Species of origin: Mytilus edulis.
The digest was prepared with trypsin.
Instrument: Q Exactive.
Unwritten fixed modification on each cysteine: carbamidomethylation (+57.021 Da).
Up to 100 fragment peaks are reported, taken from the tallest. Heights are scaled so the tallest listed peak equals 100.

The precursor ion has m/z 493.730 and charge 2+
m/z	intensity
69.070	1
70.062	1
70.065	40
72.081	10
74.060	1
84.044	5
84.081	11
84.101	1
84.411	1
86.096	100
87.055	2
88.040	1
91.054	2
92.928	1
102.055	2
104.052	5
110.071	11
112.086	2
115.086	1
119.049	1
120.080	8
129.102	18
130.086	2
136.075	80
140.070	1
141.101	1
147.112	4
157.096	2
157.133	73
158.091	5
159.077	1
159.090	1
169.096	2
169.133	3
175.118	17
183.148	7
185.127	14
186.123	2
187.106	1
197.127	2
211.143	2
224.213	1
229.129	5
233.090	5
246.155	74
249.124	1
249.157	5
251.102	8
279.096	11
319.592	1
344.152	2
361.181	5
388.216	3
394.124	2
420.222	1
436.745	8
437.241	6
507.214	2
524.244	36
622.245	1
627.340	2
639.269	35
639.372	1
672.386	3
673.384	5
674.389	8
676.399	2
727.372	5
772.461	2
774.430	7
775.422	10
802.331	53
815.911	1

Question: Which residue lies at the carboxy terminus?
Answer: Arginine (R)

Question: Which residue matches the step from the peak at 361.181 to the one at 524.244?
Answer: For a gap of 163.063, the match is tyrosine (Y), with residue mass 163.063.

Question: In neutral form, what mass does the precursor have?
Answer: The neutral mass is 985.445 Da, from (m/z − 1.00728) × 2.

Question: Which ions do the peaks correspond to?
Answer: 86.096: imm(L/I); 88.040: imm(D); 112.086: imm(R-NH3); 136.075: imm(Y); 157.133: a(2)+; 158.091: y(1)-NH3+; 175.118: y(1)+; 185.127: b(2)+; 229.129: y(2)-NH3+; 246.155: y(2)+; 251.102: internal YD-CO; 279.096: internal YD; 344.152: y(3)-NH3+; 361.181: y(3)+; 394.124: internal DYD; 507.214: y(4)-NH3+; 524.244: y(4)+; 622.245: y(5)-NH3+; 639.269: y(5)+; 802.331: y(6)+

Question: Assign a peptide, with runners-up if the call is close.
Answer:
1. ALYDYDAR, probability 99%

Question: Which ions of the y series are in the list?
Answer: y1, y2, y3, y4, y5 and y6.

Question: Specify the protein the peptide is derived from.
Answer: Tyrosine-protein kinase (MEDL_6393, A0A8S3Q462), residues 70 to 77.

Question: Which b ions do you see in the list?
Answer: b2.

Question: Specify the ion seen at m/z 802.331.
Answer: At m/z 802.331 the ion is y(6)+, which denotes the last 6 residues (YDYDAR), charge 1+.